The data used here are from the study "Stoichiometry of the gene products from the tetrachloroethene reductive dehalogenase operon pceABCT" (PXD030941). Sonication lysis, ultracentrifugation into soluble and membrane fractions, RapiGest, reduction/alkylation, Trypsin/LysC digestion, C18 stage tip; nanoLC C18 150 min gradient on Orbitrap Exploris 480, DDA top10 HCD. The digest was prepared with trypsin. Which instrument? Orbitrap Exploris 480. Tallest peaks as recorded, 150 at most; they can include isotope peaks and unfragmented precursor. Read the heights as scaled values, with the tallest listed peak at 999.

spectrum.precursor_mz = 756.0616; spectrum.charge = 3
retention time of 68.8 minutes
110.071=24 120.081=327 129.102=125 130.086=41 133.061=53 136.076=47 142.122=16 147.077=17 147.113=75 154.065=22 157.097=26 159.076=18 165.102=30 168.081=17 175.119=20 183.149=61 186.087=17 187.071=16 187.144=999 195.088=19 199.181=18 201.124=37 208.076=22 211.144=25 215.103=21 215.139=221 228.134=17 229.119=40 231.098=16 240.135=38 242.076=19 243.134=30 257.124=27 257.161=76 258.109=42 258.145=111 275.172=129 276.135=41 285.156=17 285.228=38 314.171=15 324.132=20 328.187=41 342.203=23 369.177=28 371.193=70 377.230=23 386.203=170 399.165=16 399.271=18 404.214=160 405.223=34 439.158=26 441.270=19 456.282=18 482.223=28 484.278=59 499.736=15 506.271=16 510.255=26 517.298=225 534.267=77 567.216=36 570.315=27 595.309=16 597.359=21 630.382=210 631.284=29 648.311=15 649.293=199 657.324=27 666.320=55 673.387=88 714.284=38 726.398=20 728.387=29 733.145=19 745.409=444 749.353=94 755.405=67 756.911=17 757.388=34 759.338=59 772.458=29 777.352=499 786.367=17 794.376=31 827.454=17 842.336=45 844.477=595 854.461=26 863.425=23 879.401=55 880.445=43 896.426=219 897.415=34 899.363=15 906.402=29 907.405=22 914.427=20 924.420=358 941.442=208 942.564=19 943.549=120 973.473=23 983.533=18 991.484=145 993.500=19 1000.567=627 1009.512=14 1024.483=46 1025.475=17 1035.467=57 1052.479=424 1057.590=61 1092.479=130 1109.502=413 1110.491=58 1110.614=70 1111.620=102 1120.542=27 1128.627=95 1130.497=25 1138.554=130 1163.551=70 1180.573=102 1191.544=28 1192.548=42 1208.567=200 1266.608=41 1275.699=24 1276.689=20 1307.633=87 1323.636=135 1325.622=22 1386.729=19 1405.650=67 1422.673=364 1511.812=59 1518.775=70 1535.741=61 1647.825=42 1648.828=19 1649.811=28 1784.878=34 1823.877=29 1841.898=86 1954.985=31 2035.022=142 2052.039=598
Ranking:
  TLPIGHEDQFQGVVDIIEQK (0.99)
PTMs: none
Elemental formula: C101H160N26O33
Theoretical neutral mass: 2265.1641 Da
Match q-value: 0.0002
Interpreted peaks: 110.071 -> immonium H | 120.081 -> immonium F | 129.102 -> y1-H2O | 130.086 -> y1-NH3 | 147.113 -> y1 | 157.097 -> int GV | 183.149 -> int LP-CO | 186.087 -> int QG | 187.144 -> a2 | 195.088 -> int GH | 201.124 -> int DI-CO | 211.144 -> int LP | 215.103 -> int VD | 215.139 -> b2 | 229.119 -> int DI | 243.134 -> int IE | 257.161 -> y2-H2O | 258.109 -> int EQ | 258.145 -> y2-NH3 | 275.172 -> y2 | 276.135 -> int QF | 285.156 -> int QGV | 314.171 -> int VVD | 324.132 -> int GHE | 328.187 -> int VDI | 342.203 -> int DII | 371.193 -> int IEQ | 386.203 -> y3-H2O | 404.214 -> y3 | 405.223 -> int PIGH | 439.158 -> int GHED | 441.270 -> int VDII | 484.278 -> int IIEQ | 517.298 -> y4 | 534.267 -> int PIGHE | 630.382 -> y5 | 649.293 -> int PIGHED | 728.387 -> y6-NH3 | 745.409 -> y6 | 827.454 -> y7-NH3 | 844.477 -> y7 | 863.425 -> b8 | 943.549 -> y8 | 973.473 -> b9-H2O | 983.533 -> y9-NH3 | 991.484 -> b9 | 1000.567 -> y9 | 1110.614 -> y10-H2O | 1120.542 -> b10-H2O | 1128.627 -> y10 | 1138.554 -> b10 | 1266.608 -> b11 | 1275.699 -> y11 | 1323.636 -> b12 | 1386.729 -> y12-NH3 | 1518.775 -> y13 | 1647.825 -> y14 | 1648.828 -> y14 iso1 | 1784.878 -> y15 | 1823.877 -> y16-H2O | 1841.898 -> y16 | 1954.985 -> y17 | 2035.022 -> y18-NH3 | 2052.039 -> y18